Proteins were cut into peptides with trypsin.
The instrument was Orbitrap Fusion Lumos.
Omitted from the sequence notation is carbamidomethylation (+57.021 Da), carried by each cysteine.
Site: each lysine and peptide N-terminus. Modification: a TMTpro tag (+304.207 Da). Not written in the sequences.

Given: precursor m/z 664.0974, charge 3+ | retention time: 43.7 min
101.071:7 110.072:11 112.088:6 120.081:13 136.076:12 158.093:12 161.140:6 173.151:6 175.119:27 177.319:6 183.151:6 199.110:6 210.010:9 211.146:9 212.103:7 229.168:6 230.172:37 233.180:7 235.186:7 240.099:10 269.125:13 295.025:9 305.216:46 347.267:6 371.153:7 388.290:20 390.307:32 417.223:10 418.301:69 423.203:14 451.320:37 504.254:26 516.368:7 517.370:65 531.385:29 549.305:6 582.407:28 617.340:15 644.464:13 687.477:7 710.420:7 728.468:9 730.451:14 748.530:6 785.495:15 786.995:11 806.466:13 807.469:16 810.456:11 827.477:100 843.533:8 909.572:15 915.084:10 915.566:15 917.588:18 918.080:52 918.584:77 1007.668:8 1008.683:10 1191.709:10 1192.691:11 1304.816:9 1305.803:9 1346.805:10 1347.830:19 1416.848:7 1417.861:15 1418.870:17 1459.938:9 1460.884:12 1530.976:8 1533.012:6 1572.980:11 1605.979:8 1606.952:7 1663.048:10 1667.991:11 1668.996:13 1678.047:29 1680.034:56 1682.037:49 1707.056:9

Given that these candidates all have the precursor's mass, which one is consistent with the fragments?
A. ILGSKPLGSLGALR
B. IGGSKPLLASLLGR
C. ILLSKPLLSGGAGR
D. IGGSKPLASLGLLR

The answer is C. Ion matches (b and y): 6 for A, 4 for B, 14 for C and 4 for D.

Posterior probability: 99%
Peaks accounted for:
- 175.119: y1
- 417.223: y5
- 504.254: y6
- 617.340: y7
- 827.477: y9
- 1346.805: y11
- 730.451: y12++
- 1572.980: y13
- 786.995: y13++
- 418.301: b1
- 531.385: b2
- 644.464: b3
- 582.407: b5++
- 687.477: b7++
- 158.093: y1-NH3
- 810.456: y9-NH3
- 390.307: a1
- 112.088: immonium R-NH3
- 305.216: whole tag